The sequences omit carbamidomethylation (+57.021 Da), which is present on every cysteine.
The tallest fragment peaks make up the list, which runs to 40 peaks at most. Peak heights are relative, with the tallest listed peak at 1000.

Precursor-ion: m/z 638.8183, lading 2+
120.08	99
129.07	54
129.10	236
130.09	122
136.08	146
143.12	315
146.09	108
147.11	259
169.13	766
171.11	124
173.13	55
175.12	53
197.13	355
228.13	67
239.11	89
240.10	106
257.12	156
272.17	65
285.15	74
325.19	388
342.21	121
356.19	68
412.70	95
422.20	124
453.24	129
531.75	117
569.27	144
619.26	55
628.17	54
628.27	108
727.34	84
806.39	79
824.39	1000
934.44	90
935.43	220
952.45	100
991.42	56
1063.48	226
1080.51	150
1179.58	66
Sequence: PVQQPSAFGSMK
ID confidence: near certain, 99%
Theoretical neutral mass: 1275.6282 Da | Error: -4.8 ppm | Bonds covered: 8 of 11 | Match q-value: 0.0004 | From protein: Glycogen synthase kinase-3 beta (Gsk3b, Q9WV60) | Protein's organism: Mus musculus | Observed mass: 1275.622 Da
Matched peaks: imm F = 120.08; y1-H2O = 129.10; y1-NH3 = 130.09; y1 = 147.11; a2 = 169.13; b2 = 197.13; int(VQ) = 228.13; int(QQ) = 257.12; b3 = 325.19; int(VQQ) = 356.19; y8 2+ = 412.70; y4 = 422.20; b4 = 453.24; y10-H2O 2+ = 531.75; y5 = 569.27; y7 = 727.34; y8 = 824.39; y9-H2O = 934.44; y9-NH3 = 935.43; y9 = 952.45; y10-NH3 = 1063.48; y10 = 1080.51; y11 = 1179.58

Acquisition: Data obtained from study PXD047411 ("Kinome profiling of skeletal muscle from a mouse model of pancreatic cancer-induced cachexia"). The sample comes from Mus musculus. Recorded for this sample: strain: C57BL/6J; material: quadriceps muscle; extract: multiplexed kinase inhibitor bead enrichment. Proteins were cut into peptides with trypsin. Instrument: Q Exactive HF (fragmentation by HCD).